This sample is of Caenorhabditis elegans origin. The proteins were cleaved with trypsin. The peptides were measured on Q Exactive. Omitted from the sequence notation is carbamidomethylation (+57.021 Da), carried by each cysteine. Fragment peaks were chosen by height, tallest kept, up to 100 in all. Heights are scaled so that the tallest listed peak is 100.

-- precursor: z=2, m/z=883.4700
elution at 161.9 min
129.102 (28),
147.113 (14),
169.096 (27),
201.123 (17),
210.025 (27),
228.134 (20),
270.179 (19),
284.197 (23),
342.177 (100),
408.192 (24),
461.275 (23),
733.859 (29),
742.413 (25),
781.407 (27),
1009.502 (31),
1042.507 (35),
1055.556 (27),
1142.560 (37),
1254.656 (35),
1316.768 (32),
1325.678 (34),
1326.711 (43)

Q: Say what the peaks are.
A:
mz,ion
147.113,y1+
461.275,y4+
1042.507,y8+
1254.656,y10+
1325.678,y11+
228.134,b2+
342.177,b3+
129.102,y1-H2O+
284.197,int(VAI)

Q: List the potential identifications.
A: LNNVAIVYTMWSNLK
Conf.: high
Alternatives: -

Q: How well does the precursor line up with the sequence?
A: The expected m/z is 883.4689, making the error +1.2 ppm.